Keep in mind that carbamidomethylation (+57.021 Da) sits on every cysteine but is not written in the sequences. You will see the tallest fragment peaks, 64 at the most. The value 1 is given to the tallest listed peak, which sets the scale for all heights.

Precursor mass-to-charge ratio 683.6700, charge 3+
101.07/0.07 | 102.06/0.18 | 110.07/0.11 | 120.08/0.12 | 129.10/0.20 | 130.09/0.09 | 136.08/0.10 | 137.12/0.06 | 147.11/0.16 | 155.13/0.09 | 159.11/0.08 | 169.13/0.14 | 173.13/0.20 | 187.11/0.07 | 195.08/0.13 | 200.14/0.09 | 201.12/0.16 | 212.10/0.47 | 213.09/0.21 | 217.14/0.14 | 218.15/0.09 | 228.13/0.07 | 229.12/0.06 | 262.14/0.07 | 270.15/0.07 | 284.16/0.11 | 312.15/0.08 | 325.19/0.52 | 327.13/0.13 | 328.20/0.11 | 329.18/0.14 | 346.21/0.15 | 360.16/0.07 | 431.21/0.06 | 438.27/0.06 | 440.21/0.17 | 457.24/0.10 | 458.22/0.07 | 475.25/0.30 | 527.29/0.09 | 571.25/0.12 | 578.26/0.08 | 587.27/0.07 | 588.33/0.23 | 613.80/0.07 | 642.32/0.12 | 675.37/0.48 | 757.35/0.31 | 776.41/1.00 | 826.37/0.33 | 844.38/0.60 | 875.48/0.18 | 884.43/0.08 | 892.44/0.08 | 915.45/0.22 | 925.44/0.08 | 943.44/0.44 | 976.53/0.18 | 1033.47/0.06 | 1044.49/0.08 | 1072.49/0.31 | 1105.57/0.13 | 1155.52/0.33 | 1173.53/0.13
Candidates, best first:
* ERLQDDSVETVTSIEQAK picked at isotope +1, 90%
Modified residues: none; Calculated mass: 2047.0069 Da; Intensity explained: 68%; Cleavages seen: 14 of 17
Identified fragments: y1+ (147.11), y2+ (218.15), y3+ (346.21), y4+ (475.25), y5+ (588.33), y6+ (675.37), y7+ (776.41), y8+ (875.48), y9+ (976.53), y10+ (1105.57), b4+ (527.29), b5+ (642.32), b6+ (757.35), b7+ (844.38), b8+ (943.44), b9+ (1072.49), b10+ (1173.53), b10++ (587.27), y1-H2O+ (129.10), y1-NH3+ (130.09), y2-H2O+ (200.14), y2-NH3+ (201.12), y3-H2O+ (328.20), y3-NH3+ (329.18), y4-H2O+ (457.24), y4-NH3+ (458.22), b7-H2O+ (826.37), b8-H2O+ (925.44), b10-H2O+ (1155.52), b10-H2O++ (578.26), a1+ (102.06), a8+ (915.45), a9+ (1044.49), internal SV-CO (159.11), internal SV (187.11), internal VE (229.12), internal ETVT (431.21), imm. Q (101.07)

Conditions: The biological source of the sample is Homo sapiens. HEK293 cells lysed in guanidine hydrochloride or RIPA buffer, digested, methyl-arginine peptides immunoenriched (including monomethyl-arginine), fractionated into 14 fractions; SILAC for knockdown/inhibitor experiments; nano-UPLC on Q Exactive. Sample conditions: strain: HEK293; material: cells; extract: total proteome; method: SILAC labelling; fraction: 07. The peptides result from digestion with trypsin. Precursor fragmentation: HCD.